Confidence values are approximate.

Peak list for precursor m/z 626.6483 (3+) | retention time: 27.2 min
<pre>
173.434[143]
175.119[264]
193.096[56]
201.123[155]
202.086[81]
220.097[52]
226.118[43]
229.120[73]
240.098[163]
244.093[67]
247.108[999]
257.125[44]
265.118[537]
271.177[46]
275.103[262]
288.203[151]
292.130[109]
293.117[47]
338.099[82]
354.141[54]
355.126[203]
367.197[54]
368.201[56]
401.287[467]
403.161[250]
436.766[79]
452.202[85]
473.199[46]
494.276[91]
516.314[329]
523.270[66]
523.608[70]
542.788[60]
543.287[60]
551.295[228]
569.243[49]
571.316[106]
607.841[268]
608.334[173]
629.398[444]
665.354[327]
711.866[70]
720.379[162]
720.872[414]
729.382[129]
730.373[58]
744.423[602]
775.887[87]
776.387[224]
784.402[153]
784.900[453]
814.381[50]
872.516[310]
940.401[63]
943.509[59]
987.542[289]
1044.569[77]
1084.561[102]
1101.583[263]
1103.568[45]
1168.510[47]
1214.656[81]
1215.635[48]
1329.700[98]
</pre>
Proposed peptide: EYQQDLNDKDLDIIR [0.99]
Modified residues: none | Molecular formula: C80H128N22O30 | Intensity explained: 68% | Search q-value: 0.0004 | Protein match: YARHG domain-containing protein (HMPREF0397_1238, D5RDF3) | Protein positions: 326-340 | Neutral mass: 1876.923 Da
Fragment matches:
<pre>
173.434[143] none
175.119[264] y(1)
193.096[56] none
201.123[155] internal-DL-CO
202.086[81] none
220.097[52] none
226.118[43] none
229.120[73] internal-DL
240.098[163] none
244.093[67] internal-QD
247.108[999] none
257.125[44] internal-QQ
265.118[537] a(2)
271.177[46] y(2)-NH3
275.103[262] b(2)-H2O
288.203[151] y(2)
292.130[109] internal-YQ
293.117[47] b(2)
338.099[82] none
354.141[54] none
355.126[203] none
367.197[54] none
368.201[56] none
401.287[467] y(3)
403.161[250] b(3)-H2O
436.766[79] y(7) 2+
452.202[85] none
473.199[46] internal-NDKD
494.276[91] y(8) 2+
516.314[329] y(4)
523.270[66] none
523.608[70] none
542.788[60] y(9)-NH3 2+
543.287[60] y(9)-NH3 2+ 13C
551.295[228] y(9) 2+
569.243[49] none
571.316[106] none
607.841[268] y(10) 2+
608.334[173] none
629.398[444] y(5)
665.354[327] y(11) 2+
711.866[70] none
720.379[162] y(12)-H2O 2+
720.872[414] y(12)-NH3 2+
729.382[129] y(12) 2+
730.373[58] none
744.423[602] y(6)
775.887[87] none
776.387[224] none
784.402[153] y(13)-H2O 2+
784.900[453] y(13)-NH3 2+
814.381[50] none
872.516[310] y(7)
940.401[63] none
943.509[59] none
987.542[289] y(8)
1044.569[77] none
1084.561[102] y(9)-NH3
1101.583[263] y(9)
1103.568[45] none
1168.510[47] none
1214.656[81] none
1215.635[48] none
1329.700[98] y(11)
</pre>

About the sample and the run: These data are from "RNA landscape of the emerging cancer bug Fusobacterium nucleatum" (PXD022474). Organism of origin: Fusobacterium nucleatum subsp. nucleatum ATCC 23726. The study maps the RNA landscape of Fusobacterium nucleatum and tests the regulatory sRNA FoxI by proteomics. Total protein or outer membrane fractions were analysed from bacteria carrying an empty vector, a FoxI overexpression plasmid, or a plasmid expressing the mutant FoxI-3C, with a gel region of interest analysed. Experimental condition: strain: ATCC 23726. Enzyme: trypsin. Measured on Orbitrap Fusion (HCD).